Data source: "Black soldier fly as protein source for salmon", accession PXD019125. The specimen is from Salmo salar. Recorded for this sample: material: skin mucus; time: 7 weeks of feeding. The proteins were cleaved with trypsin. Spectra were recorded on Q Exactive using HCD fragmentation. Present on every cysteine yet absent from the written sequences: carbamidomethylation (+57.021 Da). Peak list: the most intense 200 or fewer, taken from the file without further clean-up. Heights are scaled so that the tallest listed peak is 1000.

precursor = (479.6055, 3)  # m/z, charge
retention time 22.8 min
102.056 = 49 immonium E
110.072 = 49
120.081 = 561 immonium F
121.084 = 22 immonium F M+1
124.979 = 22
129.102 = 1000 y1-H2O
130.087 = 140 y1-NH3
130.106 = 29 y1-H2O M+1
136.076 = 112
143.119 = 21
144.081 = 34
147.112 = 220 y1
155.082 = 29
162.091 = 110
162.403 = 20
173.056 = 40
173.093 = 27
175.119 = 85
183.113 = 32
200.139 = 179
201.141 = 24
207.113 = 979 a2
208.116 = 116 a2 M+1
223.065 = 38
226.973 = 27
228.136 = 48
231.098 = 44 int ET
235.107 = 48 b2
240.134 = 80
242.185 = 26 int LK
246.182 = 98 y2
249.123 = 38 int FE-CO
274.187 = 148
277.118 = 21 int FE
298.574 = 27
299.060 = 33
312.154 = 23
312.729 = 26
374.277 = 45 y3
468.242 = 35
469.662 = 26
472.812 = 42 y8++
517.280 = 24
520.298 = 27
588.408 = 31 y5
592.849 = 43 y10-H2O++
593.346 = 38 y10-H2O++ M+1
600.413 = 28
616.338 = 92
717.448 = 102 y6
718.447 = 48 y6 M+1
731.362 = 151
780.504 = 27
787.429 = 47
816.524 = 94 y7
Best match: SFEEKVETLKVK [0.99]
Mods: none | Chemical formula: C65H109N15O21 | Precursor error: +1.7 ppm | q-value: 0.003 | From protein: Tumor protein D52 isoform X1 (tpd52, A0A1S3Q143) | Protein positions: 200-211 | Observed mass: 1435.795 Da